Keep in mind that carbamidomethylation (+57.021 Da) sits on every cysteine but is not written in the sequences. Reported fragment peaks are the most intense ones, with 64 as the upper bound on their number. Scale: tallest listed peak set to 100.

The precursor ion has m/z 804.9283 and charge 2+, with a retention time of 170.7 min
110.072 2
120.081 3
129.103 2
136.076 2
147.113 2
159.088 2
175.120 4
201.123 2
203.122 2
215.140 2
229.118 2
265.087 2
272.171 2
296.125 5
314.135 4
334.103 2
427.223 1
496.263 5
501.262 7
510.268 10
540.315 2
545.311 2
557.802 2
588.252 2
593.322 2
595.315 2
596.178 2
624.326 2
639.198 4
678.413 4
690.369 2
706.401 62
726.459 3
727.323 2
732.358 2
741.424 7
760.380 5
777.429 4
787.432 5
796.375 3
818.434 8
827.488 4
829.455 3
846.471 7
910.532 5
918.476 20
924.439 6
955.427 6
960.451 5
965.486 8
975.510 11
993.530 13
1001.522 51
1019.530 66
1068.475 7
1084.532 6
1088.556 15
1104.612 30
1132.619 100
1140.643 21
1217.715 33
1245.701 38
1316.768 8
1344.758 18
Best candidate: RGPANPLPDTIIVMD
Estimated confidence: 99%
Monoisotopic mass: 1607.8341 Da | Error: +4.9 ppm | Order not shown by the fragments: R1-N5, P8-D9, M14-D15
Annotation: 265.087 is y2+; 496.263 is b5+; 593.322 is b6+; 706.401 is b7+; 918.476 is b9+; 1019.530 is b10+; 510.268 is b10++; 1132.619 is b11+; 1245.701 is b12+; 1344.758 is b13+; 1001.522 is b10-H2O+; 501.262 is b10-H2O++; 557.802 is b11-H2O++; 1104.612 is a11+; 1316.768 is a13+; 215.140 is int. TI; 296.125 is int. PDT-H2O; 314.135 is int. PDT; 427.223 is int. LPDT

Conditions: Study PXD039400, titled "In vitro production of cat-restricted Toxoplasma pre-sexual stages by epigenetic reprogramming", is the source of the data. Organisms in this study: Homo sapiens and Toxoplasma gondii RH. Conditions of this sample: strain: RH AP2XII-1 mAID / AP2XI-2 mAID; material: infected human foreskin fibroblast cells; genotype: AP2XII-1 and AP2XI-2 conditional double knockdown (auxin-inducible degron); treatment: indole-3-acetic acid (AP2 depletion); time: 48 h; medium: DMEM with 10% fetal bovine serum. The sample was digested using trypsin. MS/MS acquired on Q Exactive HF.